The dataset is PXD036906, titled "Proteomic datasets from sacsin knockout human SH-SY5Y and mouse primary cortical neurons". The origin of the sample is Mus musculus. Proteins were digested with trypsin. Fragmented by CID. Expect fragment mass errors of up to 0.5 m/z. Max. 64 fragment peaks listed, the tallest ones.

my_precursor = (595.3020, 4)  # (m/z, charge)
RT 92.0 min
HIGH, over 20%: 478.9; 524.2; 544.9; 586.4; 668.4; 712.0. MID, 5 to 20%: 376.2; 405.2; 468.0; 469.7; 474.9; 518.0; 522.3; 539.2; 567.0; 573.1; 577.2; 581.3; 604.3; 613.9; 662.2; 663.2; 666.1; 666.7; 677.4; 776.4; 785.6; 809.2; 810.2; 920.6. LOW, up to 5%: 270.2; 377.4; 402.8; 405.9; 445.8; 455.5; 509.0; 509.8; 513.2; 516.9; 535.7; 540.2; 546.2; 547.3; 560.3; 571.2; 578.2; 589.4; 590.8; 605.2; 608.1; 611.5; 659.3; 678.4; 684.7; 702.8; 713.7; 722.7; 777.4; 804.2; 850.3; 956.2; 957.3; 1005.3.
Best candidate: (+229.16)-AFVDFFSQC(+57.02)LHEEYK(+229.16)
Probability correct: 0.99
Modified residues: a TMT 6/10/11-plex tag on the N-terminus, carbamidomethylation on C9 and a TMT 6/10/11-plex tag on K15; Chemical formula: C105[13C]8H162N22[15N]2O30S; Explained intensity: 68%; Bond coverage: 10 of 14; Precursor neutral mass: 2377.179 Da; Order not fixed by the main ion series: A1-V3, H11-E13
Ion assignments:
m/z 376.2: y1
m/z 377.4: y1 13C
m/z 468.0: y5(2+)
m/z 474.9: y9(3+)
m/z 522.3: b7(2+)
m/z 524.2: y6(2+) or y10(3+)
m/z 539.2: y2
m/z 540.2: y2 13C
m/z 547.3: b3
m/z 573.1: y11(3+)
m/z 586.4: b8(2+)
m/z 604.3: y7(2+)
m/z 662.2: b4
m/z 663.2: b4 13C
m/z 666.7: b9(2+)
m/z 668.4: y8(2+) or y3
m/z 712.0: y9(2+)
m/z 722.7: b10(2+)
m/z 785.6: y10(2+)
m/z 809.2: b5
m/z 810.2: b5 13C
m/z 920.6: b13(2+)